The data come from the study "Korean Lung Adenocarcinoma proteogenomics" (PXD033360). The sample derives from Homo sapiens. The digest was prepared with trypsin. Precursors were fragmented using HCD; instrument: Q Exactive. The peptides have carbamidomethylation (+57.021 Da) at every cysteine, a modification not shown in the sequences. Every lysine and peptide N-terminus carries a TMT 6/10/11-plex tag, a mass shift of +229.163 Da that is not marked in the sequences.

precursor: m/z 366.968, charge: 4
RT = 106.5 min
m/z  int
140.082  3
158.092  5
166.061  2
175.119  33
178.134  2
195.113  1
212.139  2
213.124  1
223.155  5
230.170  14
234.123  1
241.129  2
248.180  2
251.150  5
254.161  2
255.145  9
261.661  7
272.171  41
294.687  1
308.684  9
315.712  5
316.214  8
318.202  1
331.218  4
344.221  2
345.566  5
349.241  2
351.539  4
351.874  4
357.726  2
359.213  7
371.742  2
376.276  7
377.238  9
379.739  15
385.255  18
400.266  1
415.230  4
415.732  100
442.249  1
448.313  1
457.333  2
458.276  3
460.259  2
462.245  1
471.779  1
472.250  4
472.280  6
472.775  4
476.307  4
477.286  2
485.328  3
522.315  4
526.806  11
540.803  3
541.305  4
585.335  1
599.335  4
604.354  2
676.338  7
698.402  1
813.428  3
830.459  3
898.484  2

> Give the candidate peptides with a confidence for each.
- ETRVDLHLPR (0.99)

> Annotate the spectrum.
175.119	y1
272.171	y2
385.255	y3
522.315	y4
261.661	y4²⁺
318.202	y5²⁺
359.213	b1
460.259	b2
308.684	b3²⁺
830.459	b5
415.732	b5²⁺
540.803	b7²⁺
158.092	y1-NH3
254.161	y2-H2O
255.145	y2-NH3
442.249	b2-H2O
599.335	b3-NH3
698.402	b4-NH3
813.428	b5-NH3
331.218	a1
223.155	internal LH-CO
251.150	internal LH
472.250	internal TRVD
230.170	whole tag
541.305	b7²⁺+i

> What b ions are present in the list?
b1, b2, b3, b5 and b7.

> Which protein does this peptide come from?
Serpin B3 (SERPINB3, P29508), residues 277 to 286.

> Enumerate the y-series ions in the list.
y1, y2, y3, y4 and y5.